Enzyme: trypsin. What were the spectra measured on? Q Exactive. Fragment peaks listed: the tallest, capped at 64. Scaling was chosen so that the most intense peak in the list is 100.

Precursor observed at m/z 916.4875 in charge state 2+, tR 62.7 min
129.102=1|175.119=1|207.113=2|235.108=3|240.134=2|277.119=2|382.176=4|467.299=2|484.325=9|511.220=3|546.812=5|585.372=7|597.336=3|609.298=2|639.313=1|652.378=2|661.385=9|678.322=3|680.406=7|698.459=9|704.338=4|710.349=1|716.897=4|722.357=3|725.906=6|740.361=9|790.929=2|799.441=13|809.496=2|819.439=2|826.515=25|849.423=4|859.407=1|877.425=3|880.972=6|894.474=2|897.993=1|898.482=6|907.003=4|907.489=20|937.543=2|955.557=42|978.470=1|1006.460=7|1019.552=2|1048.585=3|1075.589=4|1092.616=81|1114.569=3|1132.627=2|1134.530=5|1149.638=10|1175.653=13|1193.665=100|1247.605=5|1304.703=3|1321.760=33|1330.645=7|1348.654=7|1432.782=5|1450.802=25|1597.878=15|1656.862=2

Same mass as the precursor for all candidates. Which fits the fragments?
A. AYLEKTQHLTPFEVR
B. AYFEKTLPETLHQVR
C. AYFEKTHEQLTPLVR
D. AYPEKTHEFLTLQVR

Best fit: C

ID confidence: very strong, 99%
Ion assignments:
y1 175.12
a2 207.11
b2 235.11
FE internal 277.12
b3 382.18
y4-NH3 467.30
y4 484.33
b4 511.22
y9 2+ 546.81
y5 585.37
y10 2+ 597.34
b5 639.31
y11-H2O 2+ 652.38
y11 2+ 661.39
y6 698.46
y12-H2O 2+ 716.90
b6-H2O 722.36
y12 2+ 725.91
b6 740.36
y13-NH3 2+ 790.93
y13 2+ 799.44
y7-NH3 809.50
y7 826.52
a7 849.42
b7-H2O 859.41
b7 877.43
y14 2+ 880.97
precursor-H2O 2+ 907.49
y8-H2O 937.54
y8 955.56
a8 978.47
b8 1006.46
y9-NH3 1075.59
y9 1092.62
b9 1134.53
y10-H2O 1175.65
y10 1193.67
b10 1247.61
y11 1321.76
b11-H2O 1330.65
b11 1348.65
y12-H2O 1432.78
y12 1450.80
y13 1597.88